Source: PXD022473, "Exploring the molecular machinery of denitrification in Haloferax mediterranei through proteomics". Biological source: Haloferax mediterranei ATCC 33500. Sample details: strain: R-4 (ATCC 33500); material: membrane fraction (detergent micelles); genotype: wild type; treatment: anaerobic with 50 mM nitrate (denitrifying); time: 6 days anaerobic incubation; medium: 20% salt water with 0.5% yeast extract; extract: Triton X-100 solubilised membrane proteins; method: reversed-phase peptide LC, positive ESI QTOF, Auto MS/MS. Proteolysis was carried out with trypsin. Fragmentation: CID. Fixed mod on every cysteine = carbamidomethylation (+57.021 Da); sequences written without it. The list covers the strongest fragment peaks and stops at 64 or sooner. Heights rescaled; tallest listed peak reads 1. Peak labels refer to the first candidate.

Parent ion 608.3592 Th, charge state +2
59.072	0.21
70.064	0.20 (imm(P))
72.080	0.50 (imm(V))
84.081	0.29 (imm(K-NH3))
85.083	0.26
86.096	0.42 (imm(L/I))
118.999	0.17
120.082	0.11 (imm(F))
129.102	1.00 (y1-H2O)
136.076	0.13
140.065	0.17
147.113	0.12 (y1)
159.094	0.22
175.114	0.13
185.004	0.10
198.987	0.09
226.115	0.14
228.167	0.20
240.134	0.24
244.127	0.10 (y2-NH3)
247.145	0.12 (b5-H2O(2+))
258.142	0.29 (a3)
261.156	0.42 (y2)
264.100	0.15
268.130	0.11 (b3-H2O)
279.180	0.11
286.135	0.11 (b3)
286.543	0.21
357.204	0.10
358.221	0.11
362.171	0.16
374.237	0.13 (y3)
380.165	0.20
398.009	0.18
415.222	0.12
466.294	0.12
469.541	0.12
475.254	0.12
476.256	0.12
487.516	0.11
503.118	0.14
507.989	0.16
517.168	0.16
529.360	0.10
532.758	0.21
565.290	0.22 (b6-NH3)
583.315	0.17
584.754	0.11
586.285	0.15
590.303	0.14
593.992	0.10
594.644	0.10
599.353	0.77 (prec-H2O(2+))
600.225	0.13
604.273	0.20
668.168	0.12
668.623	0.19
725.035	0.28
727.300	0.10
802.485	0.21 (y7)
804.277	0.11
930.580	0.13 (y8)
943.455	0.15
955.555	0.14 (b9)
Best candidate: EGVKPALFINK
Confidence: 99%
Close rivals: none in contention
PTMs: none | Molecular formula: C57H94N14O15 | Theoretical neutral mass: 1214.7023 Da | Precursor error: +1.3 ppm | Intensity explained: 44% | Bonds covered: 5 of 10 | Protein's organism: Haloferax mediterranei